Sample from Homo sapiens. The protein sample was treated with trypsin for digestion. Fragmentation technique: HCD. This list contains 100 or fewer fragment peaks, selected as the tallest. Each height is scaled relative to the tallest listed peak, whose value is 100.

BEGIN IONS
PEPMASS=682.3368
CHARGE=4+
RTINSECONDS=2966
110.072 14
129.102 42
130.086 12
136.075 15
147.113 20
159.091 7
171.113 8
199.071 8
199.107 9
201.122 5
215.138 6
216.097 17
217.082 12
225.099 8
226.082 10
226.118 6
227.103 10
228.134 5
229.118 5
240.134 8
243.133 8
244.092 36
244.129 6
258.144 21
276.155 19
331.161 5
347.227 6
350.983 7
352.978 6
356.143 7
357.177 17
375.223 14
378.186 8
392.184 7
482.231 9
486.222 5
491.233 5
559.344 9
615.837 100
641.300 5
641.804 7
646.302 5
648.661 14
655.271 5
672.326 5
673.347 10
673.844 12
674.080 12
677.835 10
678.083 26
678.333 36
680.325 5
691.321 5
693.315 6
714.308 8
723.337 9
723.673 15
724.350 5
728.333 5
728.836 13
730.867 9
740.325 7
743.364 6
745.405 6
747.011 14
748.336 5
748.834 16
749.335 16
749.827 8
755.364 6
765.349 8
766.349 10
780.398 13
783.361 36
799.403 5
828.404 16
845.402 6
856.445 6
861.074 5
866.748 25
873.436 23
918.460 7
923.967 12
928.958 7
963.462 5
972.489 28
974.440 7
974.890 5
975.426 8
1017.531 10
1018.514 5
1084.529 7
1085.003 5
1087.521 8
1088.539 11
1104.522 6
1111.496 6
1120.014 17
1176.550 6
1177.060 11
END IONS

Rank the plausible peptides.
KDSVESHPTWVDDTRIDADAIVEK
Match confidence: 0.99
Alternative assignments: none

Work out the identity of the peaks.
110.072 [H immonium], 129.102 [y1-H2O], 130.086 [y1-NH3], 147.113 [y1], 159.091 [W immonium], 171.113 [int(PT-CO)], 199.071 [int(ES-H2O)], 199.107 [int(PT)], 201.122 [int(VE-CO)], 217.082 [int(ES)], 225.099 [int(SH)], 226.118 [b2-H2O], 227.103 [b2-NH3], 229.118 [int(VE)], 244.129 [b2], 258.144 [y2-H2O], 276.155 [y2], 331.161 [b3], 375.223 [y3], 392.184 [b7++], 482.231 [b9-H2O++], 491.233 [b9++], 559.344 [y5], 615.837 [y11++], 646.302 [b6], 648.661 [y17+++], 673.347 [y12++], 673.844 [y12++ 13C], 677.835 [precursor-H2O++++], 678.083 [precursor-NH3++++], 678.333 [precursor-NH3++++ 13C], 691.321 [b12++], 714.308 [int(PTWVDD)], 723.337 [b19+++], 723.673 [b19+++ 13C], 730.867 [y13++], 740.325 [b13-NH3++], 745.405 [y7], 747.011 [b20+++], 748.834 [b13++], 749.335 [b13++ 13C], 755.364 [a7], 765.349 [b7-H2O], 780.398 [y14++], 783.361 [b7], 828.404 [y22+++], 866.748 [y23+++], 873.436 [y15++], 923.967 [y16++], 972.489 [y17++], 1084.529 [y19++], 1111.496 [b20-NH3++], 1120.014 [b20++], 1176.550 [b21++], 1177.060 [b21++ 13C]

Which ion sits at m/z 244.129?
The signal at m/z 244.129 is annotated b2: the first 2 residues (KD), charge 1+.

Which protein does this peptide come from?
Early estrogen-induced gene 1 protein (EEIG1, Q5T9C2), residues 309 to 332.